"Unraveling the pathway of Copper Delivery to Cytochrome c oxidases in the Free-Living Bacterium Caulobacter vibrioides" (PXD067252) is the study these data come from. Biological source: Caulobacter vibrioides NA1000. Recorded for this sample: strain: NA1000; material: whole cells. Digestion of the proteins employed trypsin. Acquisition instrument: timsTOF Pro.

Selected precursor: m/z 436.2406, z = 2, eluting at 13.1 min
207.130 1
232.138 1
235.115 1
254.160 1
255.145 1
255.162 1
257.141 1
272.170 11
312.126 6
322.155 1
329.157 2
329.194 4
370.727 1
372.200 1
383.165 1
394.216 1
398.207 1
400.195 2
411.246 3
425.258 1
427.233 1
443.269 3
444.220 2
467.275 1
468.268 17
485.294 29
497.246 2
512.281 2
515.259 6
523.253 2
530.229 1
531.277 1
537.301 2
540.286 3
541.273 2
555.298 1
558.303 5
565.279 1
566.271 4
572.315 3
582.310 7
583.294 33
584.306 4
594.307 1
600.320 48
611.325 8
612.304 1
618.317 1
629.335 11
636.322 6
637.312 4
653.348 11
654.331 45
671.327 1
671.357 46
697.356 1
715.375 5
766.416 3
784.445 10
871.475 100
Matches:
  SLAN[+0.9840]GRPR	very high
Modified residues: deamidation on N4
Calculated mass: 870.4672 Da
Matched intensity: 75%
Backbone bonds with an ion: 5 of 7
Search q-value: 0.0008
Source protein: Large ribosomal subunit protein uL18 (rplR, B8H4F0)
Residues: 22-29
Taxon: Caulobacter vibrioides
Order taken from the database: A3-N4, G5-R6
Ion assignments: 272.170 is y2 +PR, 485.294 is y4 +GR, 671.357 is y6 +AN[+0.9840], 784.445 is y7 +L, 600.320 is b6, 697.356 is b7 +P, 254.160 is y2-18, 255.145 is y2-17, 411.246 is y3-17, 468.268 is y4-17, 654.331 is y6-17, 582.310 is b6-18, 583.294 is b6-17, 572.315 is a6, 427.233 is p-18(2+), 871.475 is p, 329.157 is int N[+0.9840]GR, 400.195 is int AN[+0.9840]GR